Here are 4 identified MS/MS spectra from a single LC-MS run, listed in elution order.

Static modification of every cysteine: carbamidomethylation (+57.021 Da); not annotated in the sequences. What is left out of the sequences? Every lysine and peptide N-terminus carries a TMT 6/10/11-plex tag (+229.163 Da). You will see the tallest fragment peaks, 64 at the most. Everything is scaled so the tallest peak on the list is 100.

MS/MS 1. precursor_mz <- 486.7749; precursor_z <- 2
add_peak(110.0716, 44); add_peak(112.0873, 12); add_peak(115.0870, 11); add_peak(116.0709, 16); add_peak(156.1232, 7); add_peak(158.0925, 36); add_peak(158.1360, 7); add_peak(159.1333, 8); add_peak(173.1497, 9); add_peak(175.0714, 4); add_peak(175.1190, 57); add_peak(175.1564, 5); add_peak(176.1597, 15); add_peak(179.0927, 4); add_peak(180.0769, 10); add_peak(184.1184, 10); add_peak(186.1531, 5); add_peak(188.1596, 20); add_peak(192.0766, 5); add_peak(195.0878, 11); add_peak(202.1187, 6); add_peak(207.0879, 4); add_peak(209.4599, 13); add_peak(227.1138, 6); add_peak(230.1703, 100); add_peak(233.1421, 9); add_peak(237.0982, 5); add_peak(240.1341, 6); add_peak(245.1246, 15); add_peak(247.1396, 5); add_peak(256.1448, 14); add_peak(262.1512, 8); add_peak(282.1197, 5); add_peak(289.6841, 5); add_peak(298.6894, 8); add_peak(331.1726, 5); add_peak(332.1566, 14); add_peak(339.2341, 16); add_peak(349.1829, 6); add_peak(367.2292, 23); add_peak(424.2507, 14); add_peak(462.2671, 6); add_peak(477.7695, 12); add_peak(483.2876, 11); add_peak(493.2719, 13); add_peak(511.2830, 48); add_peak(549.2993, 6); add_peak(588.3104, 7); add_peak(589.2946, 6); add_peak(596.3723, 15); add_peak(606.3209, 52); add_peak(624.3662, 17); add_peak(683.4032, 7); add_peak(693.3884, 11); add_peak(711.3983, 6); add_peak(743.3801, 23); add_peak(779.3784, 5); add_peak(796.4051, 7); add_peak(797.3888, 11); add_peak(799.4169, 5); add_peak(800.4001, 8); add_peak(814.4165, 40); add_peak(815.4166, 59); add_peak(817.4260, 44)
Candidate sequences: {"HGSLSSR": 0.99}
PTMs: only the fixed ones
Error: +0.1 ppm
Observed mass: 971.535 Da
Fragment annotation:
add_peak(110.0716, 44) [imm H]; add_peak(112.0873, 12) [imm R-NH3]; add_peak(115.0870, 11) [unassigned]; add_peak(116.0709, 16) [unassigned]; add_peak(156.1232, 7) [unassigned]; add_peak(158.0925, 36) [y(1)-NH3]; add_peak(158.1360, 7) [unassigned]; add_peak(159.1333, 8) [unassigned]; add_peak(173.1497, 9) [unassigned]; add_peak(175.0714, 4) [internal-SS]; add_peak(175.1190, 57) [y(1)]; add_peak(175.1564, 5) [unassigned]; add_peak(176.1597, 15) [unassigned]; add_peak(179.0927, 4) [unassigned]; add_peak(180.0769, 10) [unassigned]; add_peak(184.1184, 10) [unassigned]; add_peak(186.1531, 5) [unassigned]; add_peak(188.1596, 20) [unassigned]; add_peak(192.0766, 5) [unassigned]; add_peak(195.0878, 11) [unassigned]; add_peak(202.1187, 6) [unassigned]; add_peak(207.0879, 4) [unassigned]; add_peak(209.4599, 13) [unassigned]; add_peak(227.1138, 6) [unassigned]; add_peak(230.1703, 100) [whole tag]; add_peak(233.1421, 9) [unassigned]; add_peak(237.0982, 5) [unassigned]; add_peak(240.1341, 6) [unassigned]; add_peak(245.1246, 15) [y(2)-NH3]; add_peak(247.1396, 5) [unassigned]; add_peak(256.1448, 14) [unassigned]; add_peak(262.1512, 8) [y(2)]; add_peak(282.1197, 5) [unassigned]; add_peak(289.6841, 5) [unassigned]; add_peak(298.6894, 8) [unassigned]; add_peak(331.1726, 5) [y(3)-H2O]; add_peak(332.1566, 14) [y(3)-NH3]; add_peak(339.2341, 16) [a(1)]; add_peak(349.1829, 6) [y(3)]; add_peak(367.2292, 23) [b(1)]; add_peak(424.2507, 14) [b(2)]; add_peak(462.2671, 6) [y(4)]; add_peak(477.7695, 12) [prec-H2O++]; add_peak(483.2876, 11) [a(3)]; add_peak(493.2719, 13) [b(3)-H2O]; add_peak(511.2830, 48) [b(3)]; add_peak(549.2993, 6) [y(5)]; add_peak(588.3104, 7) [y(6)-H2O]; add_peak(589.2946, 6) [y(6)-NH3]; add_peak(596.3723, 15) [a(4)]; add_peak(606.3209, 52) [y(6)]; add_peak(624.3662, 17) [b(4)]; add_peak(683.4032, 7) [a(5)]; add_peak(693.3884, 11) [b(5)-H2O]; add_peak(711.3983, 6) [b(5)]; add_peak(743.3801, 23) [unassigned]; add_peak(779.3784, 5) [unassigned]; add_peak(796.4051, 7) [unassigned]; add_peak(797.3888, 11) [unassigned]; add_peak(799.4169, 5) [unassigned]; add_peak(800.4001, 8) [unassigned]; add_peak(814.4165, 40) [unassigned]; add_peak(815.4166, 59) [unassigned]; add_peak(817.4260, 44) [unassigned]

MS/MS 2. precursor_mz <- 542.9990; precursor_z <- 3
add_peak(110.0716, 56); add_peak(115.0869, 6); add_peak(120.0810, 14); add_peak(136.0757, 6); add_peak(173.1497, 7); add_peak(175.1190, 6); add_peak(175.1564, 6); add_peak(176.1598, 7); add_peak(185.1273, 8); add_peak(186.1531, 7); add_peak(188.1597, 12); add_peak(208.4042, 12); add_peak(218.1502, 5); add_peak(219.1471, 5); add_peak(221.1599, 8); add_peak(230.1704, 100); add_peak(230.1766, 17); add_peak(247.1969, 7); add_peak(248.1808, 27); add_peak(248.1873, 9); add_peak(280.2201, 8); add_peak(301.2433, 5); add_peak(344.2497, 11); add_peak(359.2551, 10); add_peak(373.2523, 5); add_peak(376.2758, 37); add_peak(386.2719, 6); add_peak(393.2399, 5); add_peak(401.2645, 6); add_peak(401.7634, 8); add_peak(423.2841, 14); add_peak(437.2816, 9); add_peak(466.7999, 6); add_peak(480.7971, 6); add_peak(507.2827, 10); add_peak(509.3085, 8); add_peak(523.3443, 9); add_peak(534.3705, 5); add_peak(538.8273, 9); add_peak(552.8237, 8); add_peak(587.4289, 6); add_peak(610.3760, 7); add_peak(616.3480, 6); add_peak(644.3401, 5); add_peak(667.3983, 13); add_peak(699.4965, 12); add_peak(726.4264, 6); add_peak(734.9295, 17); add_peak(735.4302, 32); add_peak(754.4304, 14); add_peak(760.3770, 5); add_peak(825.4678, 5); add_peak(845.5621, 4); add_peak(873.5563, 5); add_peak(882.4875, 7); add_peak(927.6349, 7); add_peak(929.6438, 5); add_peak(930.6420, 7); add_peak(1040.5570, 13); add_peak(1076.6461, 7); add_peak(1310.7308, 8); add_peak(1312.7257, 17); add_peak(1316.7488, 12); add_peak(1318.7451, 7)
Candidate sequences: {"KGASQSFSK": 0.85}
PTMs: only the fixed ones
Error: +2.6 ppm
Observed mass: 1625.975 Da
Fragment annotation:
add_peak(110.0716, 56) [unassigned]; add_peak(115.0869, 6) [unassigned]; add_peak(120.0810, 14) [imm F]; add_peak(136.0757, 6) [unassigned]; add_peak(173.1497, 7) [unassigned]; add_peak(175.1190, 6) [unassigned]; add_peak(175.1564, 6) [unassigned]; add_peak(176.1598, 7) [unassigned]; add_peak(185.1273, 8) [unassigned]; add_peak(186.1531, 7) [unassigned]; add_peak(188.1597, 12) [unassigned]; add_peak(208.4042, 12) [unassigned]; add_peak(218.1502, 5) [unassigned]; add_peak(219.1471, 5) [unassigned]; add_peak(221.1599, 8) [unassigned]; add_peak(230.1704, 100) [whole tag]; add_peak(230.1766, 17) [unassigned]; add_peak(247.1969, 7) [unassigned]; add_peak(248.1808, 27) [unassigned]; add_peak(248.1873, 9) [unassigned]; add_peak(280.2201, 8) [unassigned]; add_peak(301.2433, 5) [unassigned]; add_peak(344.2497, 11) [unassigned]; add_peak(359.2551, 10) [unassigned]; add_peak(373.2523, 5) [unassigned]; add_peak(376.2758, 37) [y(1)]; add_peak(386.2719, 6) [unassigned]; add_peak(393.2399, 5) [unassigned]; add_peak(401.2645, 6) [unassigned]; add_peak(401.7634, 8) [b(4)++]; add_peak(423.2841, 14) [unassigned]; add_peak(437.2816, 9) [unassigned]; add_peak(466.7999, 6) [unassigned]; add_peak(480.7971, 6) [unassigned]; add_peak(507.2827, 10) [unassigned]; add_peak(509.3085, 8) [b(6)++]; add_peak(523.3443, 9) [unassigned]; add_peak(534.3705, 5) [unassigned]; add_peak(538.8273, 9) [unassigned]; add_peak(552.8237, 8) [unassigned]; add_peak(587.4289, 6) [b(1)]; add_peak(610.3760, 7) [y(3)]; add_peak(616.3480, 6) [unassigned]; add_peak(644.3401, 5) [unassigned]; add_peak(667.3983, 13) [unassigned]; add_peak(699.4965, 12) [unassigned]; add_peak(726.4264, 6) [unassigned]; add_peak(734.9295, 17) [unassigned]; add_peak(735.4302, 32) [unassigned]; add_peak(754.4304, 14) [unassigned]; add_peak(760.3770, 5) [unassigned]; add_peak(825.4678, 5) [y(5)]; add_peak(845.5621, 4) [unassigned]; add_peak(873.5563, 5) [unassigned]; add_peak(882.4875, 7) [unassigned]; add_peak(927.6349, 7) [unassigned]; add_peak(929.6438, 5) [unassigned]; add_peak(930.6420, 7) [unassigned]; add_peak(1040.5570, 13) [y(8)]; add_peak(1076.6461, 7) [unassigned]; add_peak(1310.7308, 8) [unassigned]; add_peak(1312.7257, 17) [unassigned]; add_peak(1316.7488, 12) [unassigned]; add_peak(1318.7451, 7) [unassigned]

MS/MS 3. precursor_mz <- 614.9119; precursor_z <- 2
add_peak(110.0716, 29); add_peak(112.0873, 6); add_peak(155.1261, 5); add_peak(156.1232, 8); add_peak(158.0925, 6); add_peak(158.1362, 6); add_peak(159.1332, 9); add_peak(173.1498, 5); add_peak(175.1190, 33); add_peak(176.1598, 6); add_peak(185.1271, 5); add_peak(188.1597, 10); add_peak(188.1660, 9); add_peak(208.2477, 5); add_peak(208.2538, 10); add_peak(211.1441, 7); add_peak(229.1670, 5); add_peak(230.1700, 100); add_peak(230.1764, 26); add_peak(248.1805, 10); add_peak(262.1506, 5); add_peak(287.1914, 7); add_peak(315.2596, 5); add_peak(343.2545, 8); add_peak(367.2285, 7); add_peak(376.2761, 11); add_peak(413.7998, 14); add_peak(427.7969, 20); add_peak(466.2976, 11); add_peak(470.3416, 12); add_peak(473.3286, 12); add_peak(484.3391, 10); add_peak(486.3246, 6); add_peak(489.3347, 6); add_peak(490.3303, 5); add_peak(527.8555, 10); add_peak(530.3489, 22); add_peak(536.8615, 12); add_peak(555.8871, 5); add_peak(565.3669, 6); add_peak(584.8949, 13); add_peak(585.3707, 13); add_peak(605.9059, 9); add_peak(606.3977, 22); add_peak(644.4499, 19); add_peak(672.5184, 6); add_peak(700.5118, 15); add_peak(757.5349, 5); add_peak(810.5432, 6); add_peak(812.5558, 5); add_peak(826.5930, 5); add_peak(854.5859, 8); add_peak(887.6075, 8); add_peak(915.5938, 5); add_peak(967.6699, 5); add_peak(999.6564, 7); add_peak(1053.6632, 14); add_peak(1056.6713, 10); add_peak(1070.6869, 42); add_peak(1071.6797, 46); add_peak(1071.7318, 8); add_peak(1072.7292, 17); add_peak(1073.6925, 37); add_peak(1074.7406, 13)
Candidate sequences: {"GKPLISR": 0.85}
PTMs: only the fixed ones
Error: +1.9 ppm
Observed mass: 1227.809 Da
Fragment annotation:
add_peak(110.0716, 29) [unassigned]; add_peak(112.0873, 6) [imm R-NH3]; add_peak(155.1261, 5) [unassigned]; add_peak(156.1232, 8) [unassigned]; add_peak(158.0925, 6) [y(1)-NH3]; add_peak(158.1362, 6) [unassigned]; add_peak(159.1332, 9) [unassigned]; add_peak(173.1498, 5) [unassigned]; add_peak(175.1190, 33) [y(1)]; add_peak(176.1598, 6) [unassigned]; add_peak(185.1271, 5) [unassigned]; add_peak(188.1597, 10) [unassigned]; add_peak(188.1660, 9) [unassigned]; add_peak(208.2477, 5) [unassigned]; add_peak(208.2538, 10) [unassigned]; add_peak(211.1441, 7) [unassigned]; add_peak(229.1670, 5) [unassigned]; add_peak(230.1700, 100) [whole tag]; add_peak(230.1764, 26) [unassigned]; add_peak(248.1805, 10) [unassigned]; add_peak(262.1506, 5) [y(2)]; add_peak(287.1914, 7) [b(1)]; add_peak(315.2596, 5) [unassigned]; add_peak(343.2545, 8) [unassigned]; add_peak(367.2285, 7) [unassigned]; add_peak(376.2761, 11) [unassigned]; add_peak(413.7998, 14) [unassigned]; add_peak(427.7969, 20) [b(4)++]; add_peak(466.2976, 11) [unassigned]; add_peak(470.3416, 12) [unassigned]; add_peak(473.3286, 12) [unassigned]; add_peak(484.3391, 10) [b(5)++]; add_peak(486.3246, 6) [unassigned]; add_peak(489.3347, 6) [unassigned]; add_peak(490.3303, 5) [unassigned]; add_peak(527.8555, 10) [b(6)++]; add_peak(530.3489, 22) [unassigned]; add_peak(536.8615, 12) [unassigned]; add_peak(555.8871, 5) [unassigned]; add_peak(565.3669, 6) [unassigned]; add_peak(584.8949, 13) [unassigned]; add_peak(585.3707, 13) [y(5)]; add_peak(605.9059, 9) [prec-H2O++]; add_peak(606.3977, 22) [prec-NH3++]; add_peak(644.4499, 19) [b(2)]; add_peak(672.5184, 6) [unassigned]; add_peak(700.5118, 15) [unassigned]; add_peak(757.5349, 5) [unassigned]; add_peak(810.5432, 6) [unassigned]; add_peak(812.5558, 5) [unassigned]; add_peak(826.5930, 5) [a(4)]; add_peak(854.5859, 8) [b(4)]; add_peak(887.6075, 8) [unassigned]; add_peak(915.5938, 5) [unassigned]; add_peak(967.6699, 5) [b(5)]; add_peak(999.6564, 7) [unassigned]; add_peak(1053.6632, 14) [unassigned]; add_peak(1056.6713, 10) [unassigned]; add_peak(1070.6869, 42) [unassigned]; add_peak(1071.6797, 46) [unassigned]; add_peak(1071.7318, 8) [unassigned]; add_peak(1072.7292, 17) [unassigned]; add_peak(1073.6925, 37) [unassigned]; add_peak(1074.7406, 13) [unassigned]

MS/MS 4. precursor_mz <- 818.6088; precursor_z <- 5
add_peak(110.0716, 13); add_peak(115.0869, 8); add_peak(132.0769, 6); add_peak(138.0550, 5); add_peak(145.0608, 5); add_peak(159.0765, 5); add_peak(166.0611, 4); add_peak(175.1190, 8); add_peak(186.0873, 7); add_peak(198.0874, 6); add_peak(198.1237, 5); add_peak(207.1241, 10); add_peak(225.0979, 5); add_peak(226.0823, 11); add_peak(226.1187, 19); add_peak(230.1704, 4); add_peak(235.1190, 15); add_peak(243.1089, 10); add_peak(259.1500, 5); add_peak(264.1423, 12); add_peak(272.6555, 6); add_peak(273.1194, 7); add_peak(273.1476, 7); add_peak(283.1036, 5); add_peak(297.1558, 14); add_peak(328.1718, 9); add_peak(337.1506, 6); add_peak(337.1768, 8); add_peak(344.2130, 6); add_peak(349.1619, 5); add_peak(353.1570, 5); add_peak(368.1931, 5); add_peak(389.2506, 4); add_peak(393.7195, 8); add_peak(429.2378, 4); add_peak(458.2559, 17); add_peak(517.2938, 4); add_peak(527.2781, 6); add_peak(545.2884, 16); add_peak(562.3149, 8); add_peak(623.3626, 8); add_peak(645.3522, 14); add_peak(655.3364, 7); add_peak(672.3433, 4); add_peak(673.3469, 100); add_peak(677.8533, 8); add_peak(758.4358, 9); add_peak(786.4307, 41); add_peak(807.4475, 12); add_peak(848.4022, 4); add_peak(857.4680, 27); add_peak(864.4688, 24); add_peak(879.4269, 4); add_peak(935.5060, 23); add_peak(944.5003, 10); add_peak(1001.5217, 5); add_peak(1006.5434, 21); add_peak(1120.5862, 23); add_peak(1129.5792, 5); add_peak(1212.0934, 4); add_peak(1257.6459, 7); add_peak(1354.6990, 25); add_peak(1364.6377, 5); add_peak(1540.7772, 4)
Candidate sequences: {"NNSQIASGQNQPQAAAGSHQLSMGQPHNAAGPSPHTLR": 0.99}
PTMs: only the fixed ones
Error: +3.2 ppm
Observed mass: 4088.008 Da
Fragment annotation:
add_peak(110.0716, 13) [imm H]; add_peak(115.0869, 8) [unassigned]; add_peak(132.0769, 6) [unassigned]; add_peak(138.0550, 5) [unassigned]; add_peak(145.0608, 5) [internal-SG]; add_peak(159.0765, 5) [internal-AS]; add_peak(166.0611, 4) [unassigned]; add_peak(175.1190, 8) [y(1)]; add_peak(186.0873, 7) [internal-GQ]; add_peak(198.0874, 6) [unassigned]; add_peak(198.1237, 5) [internal-QP-CO]; add_peak(207.1241, 10) [internal-PH-CO]; add_peak(225.0979, 5) [internal-SH]; add_peak(226.0823, 11) [unassigned]; add_peak(226.1187, 19) [internal-QP]; add_peak(230.1704, 4) [whole tag]; add_peak(235.1190, 15) [internal-PH]; add_peak(243.1089, 10) [internal-QN]; add_peak(259.1500, 5) [unassigned]; add_peak(264.1423, 12) [unassigned]; add_peak(272.6555, 6) [unassigned]; add_peak(273.1194, 7) [internal-SGQ]; add_peak(273.1476, 7) [unassigned]; add_peak(283.1036, 5) [unassigned]; add_peak(297.1558, 14) [internal-PQA]; add_peak(328.1718, 9) [unassigned]; add_peak(337.1506, 6) [unassigned]; add_peak(337.1768, 8) [unassigned]; add_peak(344.2130, 6) [b(1)]; add_peak(349.1619, 5) [internal-PHN]; add_peak(353.1570, 5) [internal-SHQ]; add_peak(368.1931, 5) [internal-PQAA]; add_peak(389.2506, 4) [y(3)]; add_peak(393.7195, 8) [unassigned]; add_peak(429.2378, 4) [unassigned]; add_peak(458.2559, 17) [b(2)]; add_peak(517.2938, 4) [a(3)]; add_peak(527.2781, 6) [b(3)-H2O]; add_peak(545.2884, 16) [b(3)]; add_peak(562.3149, 8) [unassigned]; add_peak(623.3626, 8) [y(5)]; add_peak(645.3522, 14) [a(4)]; add_peak(655.3364, 7) [b(4)-H2O]; add_peak(672.3433, 4) [unassigned]; add_peak(673.3469, 100) [b(4)]; add_peak(677.8533, 8) [y(13)++]; add_peak(758.4358, 9) [a(5)]; add_peak(786.4307, 41) [b(5)]; add_peak(807.4475, 12) [y(7)]; add_peak(848.4022, 4) [unassigned]; add_peak(857.4680, 27) [b(6)]; add_peak(864.4688, 24) [y(8)]; add_peak(879.4269, 4) [y(17)++]; add_peak(935.5060, 23) [y(9)]; add_peak(944.5003, 10) [b(7)]; add_peak(1001.5217, 5) [b(8)]; add_peak(1006.5434, 21) [y(10)]; add_peak(1120.5862, 23) [y(11)]; add_peak(1129.5792, 5) [b(9)]; add_peak(1212.0934, 4) [unassigned]; add_peak(1257.6459, 7) [y(12)]; add_peak(1354.6990, 25) [y(13)]; add_peak(1364.6377, 5) [unassigned]; add_peak(1540.7772, 4) [unassigned]

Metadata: Sample from Homo sapiens. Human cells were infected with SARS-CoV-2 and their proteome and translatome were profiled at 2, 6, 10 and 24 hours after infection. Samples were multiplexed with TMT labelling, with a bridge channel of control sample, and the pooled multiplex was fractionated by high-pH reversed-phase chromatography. Sample conditions: run type: fraction series; material: cells; fraction: 8. Proteolytic enzyme: trypsin. Mass spectrometer Q Exactive HF, fragmentation HCD.